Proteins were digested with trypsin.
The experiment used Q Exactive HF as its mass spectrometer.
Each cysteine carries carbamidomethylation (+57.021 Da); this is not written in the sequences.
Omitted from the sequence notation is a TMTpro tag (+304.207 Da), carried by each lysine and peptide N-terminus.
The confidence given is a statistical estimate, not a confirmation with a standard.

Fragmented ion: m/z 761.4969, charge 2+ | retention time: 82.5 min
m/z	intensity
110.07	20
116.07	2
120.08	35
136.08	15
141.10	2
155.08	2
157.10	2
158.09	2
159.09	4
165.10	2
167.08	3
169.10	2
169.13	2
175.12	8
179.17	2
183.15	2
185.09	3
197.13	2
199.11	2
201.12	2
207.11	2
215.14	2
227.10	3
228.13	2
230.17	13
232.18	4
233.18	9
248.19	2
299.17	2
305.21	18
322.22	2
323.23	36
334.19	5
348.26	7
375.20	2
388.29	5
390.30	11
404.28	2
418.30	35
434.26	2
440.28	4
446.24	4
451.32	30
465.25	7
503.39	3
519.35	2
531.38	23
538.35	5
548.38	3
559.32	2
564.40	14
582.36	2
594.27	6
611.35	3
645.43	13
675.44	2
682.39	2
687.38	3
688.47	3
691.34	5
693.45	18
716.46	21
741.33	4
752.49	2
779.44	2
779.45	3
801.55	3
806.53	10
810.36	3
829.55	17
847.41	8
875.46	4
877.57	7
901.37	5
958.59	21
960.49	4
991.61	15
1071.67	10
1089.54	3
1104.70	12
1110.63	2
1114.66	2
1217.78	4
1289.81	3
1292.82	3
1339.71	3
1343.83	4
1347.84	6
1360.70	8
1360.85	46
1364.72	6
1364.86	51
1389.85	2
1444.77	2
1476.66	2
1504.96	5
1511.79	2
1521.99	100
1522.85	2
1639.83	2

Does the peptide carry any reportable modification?
None.

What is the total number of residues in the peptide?
8 amino acid residues.

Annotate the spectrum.
precursor 1521.99, b1 418.30, y1 451.32, b2 531.38, b6 958.59, b4 716.46, intact tag 305.21, y3 693.45, b5 829.55, y6 991.61, y2 564.40, b3 645.43, y7 1104.70, a1 390.30, b7 1071.67, y4 806.53, y5 877.57, a5 801.55, a2 503.39, a4 688.47, y3-H2O 675.44, int. INA 299.17, precursor-H2O^2 752.49

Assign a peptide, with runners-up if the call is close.
LINAIELK
Match probability: 99%

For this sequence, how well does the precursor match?
Theoretical m/z 761.4966; mass error +0.4 ppm.

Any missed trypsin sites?
Missed cleavages: none.

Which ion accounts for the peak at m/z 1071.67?
The signal at m/z 1071.67 corresponds to b7, namely the first 7 residues (LINAIEL), charge 1+.